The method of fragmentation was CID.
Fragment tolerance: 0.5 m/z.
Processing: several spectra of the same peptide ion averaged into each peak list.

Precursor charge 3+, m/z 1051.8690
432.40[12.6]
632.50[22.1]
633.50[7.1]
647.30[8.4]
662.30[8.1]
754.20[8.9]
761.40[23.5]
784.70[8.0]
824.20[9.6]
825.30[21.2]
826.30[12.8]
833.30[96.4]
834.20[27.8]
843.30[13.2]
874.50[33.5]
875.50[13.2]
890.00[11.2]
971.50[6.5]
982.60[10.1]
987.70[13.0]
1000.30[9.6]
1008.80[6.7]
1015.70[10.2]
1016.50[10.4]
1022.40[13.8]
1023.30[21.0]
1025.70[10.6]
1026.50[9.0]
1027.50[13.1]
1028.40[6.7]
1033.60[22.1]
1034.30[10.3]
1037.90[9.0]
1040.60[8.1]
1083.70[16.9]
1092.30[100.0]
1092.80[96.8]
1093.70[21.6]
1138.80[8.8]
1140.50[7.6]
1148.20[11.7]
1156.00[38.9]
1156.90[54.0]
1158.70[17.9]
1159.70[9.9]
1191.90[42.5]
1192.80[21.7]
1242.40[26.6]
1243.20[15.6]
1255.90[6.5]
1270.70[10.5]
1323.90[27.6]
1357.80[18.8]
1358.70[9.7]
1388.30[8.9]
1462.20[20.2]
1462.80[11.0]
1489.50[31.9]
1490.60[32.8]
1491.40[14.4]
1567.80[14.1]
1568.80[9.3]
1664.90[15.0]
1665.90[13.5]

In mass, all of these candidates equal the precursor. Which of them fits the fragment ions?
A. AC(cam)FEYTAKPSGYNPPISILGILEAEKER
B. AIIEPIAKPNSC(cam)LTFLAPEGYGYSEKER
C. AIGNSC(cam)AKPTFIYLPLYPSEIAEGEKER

Answer: A

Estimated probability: 99%
Labelled peaks:
432.40 → y3
632.50 → y5
761.40 → y6
874.50 → y7
987.70 → y8
1270.70 → y11
1357.80 → y12
1567.80 → y14
784.70 → y14++
1664.90 → y15
833.30 → y15++
1000.30 → y18++
1092.30 → y20++
1156.00 → y21++
1191.90 → y22++
1242.40 → y23++
1323.90 → y24++
1388.30 → y25++
1462.20 → y26++
843.30 → b7
971.50 → b8
1489.50 → b13
1490.60 → b27++
1027.50 → y9-NH3
824.20 → y15-H2O++
825.30 → b7-H2O
890.00 → y16++ or b16-H2O++
633.50 → y5 isotope
826.30 → b7-H2O isotope
875.50 → y7 isotope
1028.40 → y9-NH3 isotope
1358.70 → y12 isotope
1568.80 → y14 isotope
1665.90 → y15 isotope